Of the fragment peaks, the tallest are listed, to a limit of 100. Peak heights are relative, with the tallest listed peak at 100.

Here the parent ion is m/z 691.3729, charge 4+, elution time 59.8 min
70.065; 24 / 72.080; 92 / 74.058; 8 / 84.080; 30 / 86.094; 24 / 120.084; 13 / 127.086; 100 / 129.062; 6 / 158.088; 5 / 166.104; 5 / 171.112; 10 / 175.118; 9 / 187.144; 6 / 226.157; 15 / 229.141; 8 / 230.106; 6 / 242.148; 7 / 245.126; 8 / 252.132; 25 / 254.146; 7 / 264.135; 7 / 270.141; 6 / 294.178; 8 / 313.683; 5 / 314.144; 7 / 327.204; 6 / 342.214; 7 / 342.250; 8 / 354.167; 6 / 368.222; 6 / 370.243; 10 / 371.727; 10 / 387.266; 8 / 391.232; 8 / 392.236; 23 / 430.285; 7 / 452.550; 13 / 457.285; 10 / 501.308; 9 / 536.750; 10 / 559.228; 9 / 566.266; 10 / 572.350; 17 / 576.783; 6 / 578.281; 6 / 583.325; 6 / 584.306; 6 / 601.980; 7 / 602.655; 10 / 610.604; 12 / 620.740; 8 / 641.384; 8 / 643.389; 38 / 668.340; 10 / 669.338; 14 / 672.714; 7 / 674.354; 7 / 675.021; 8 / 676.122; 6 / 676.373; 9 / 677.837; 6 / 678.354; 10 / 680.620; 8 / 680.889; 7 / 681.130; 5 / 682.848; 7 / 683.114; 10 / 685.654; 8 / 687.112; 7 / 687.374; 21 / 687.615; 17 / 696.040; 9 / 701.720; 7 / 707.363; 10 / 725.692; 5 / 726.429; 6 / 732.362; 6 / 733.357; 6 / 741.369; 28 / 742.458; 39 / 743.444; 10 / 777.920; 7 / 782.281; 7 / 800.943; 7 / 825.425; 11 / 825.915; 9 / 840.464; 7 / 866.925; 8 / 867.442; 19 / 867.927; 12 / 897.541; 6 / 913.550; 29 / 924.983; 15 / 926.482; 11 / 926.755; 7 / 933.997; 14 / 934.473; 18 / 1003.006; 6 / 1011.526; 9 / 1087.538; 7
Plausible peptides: {"YFLHQHTIQQGQPATVK[+43.0058]VAANLVR": "40%", "anything else": "60%"}
Precursor neutral mass: 2761.462 Da
Fragment assignments:
ion	m/z
immonium V	72.08
y(7)+	742.46
y(6)+	643.39
y(8)+	913.55
b(12)++	741.37
immonium L/I	86.09
immonium P	70.07
y(5)+	572.35
b(14)++	825.43
y(7)++	371.73
b(11)-H2O++	668.34
b(18)+++	707.36
y(3)-NH3+	370.24
y(8)++	457.29
y(1)+	175.12
y(4)+	501.31
b(15)-H2O++	866.93
y(3)+	387.27
y(12)++	641.38
precursor-NH3++++	687.11
internal-QQG	314.14
internal-VAA	242.15
internal-K[+43.0058]VA	342.21
b(17)+++	674.35
internal-NLV	327.20
b(12)-H2O++	732.36
y(6)-NH3++	313.68

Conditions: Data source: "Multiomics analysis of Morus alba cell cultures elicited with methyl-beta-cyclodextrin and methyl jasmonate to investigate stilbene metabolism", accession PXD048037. The sample comes from Morus alba. Experimental condition: material: suspension culture cells; extract: total protein, phenol extraction, tryptic digest. Digestion: trypsin. The spectra come from 6550 iFunnel Q-TOF LC/MS, and fragmentation was by CID.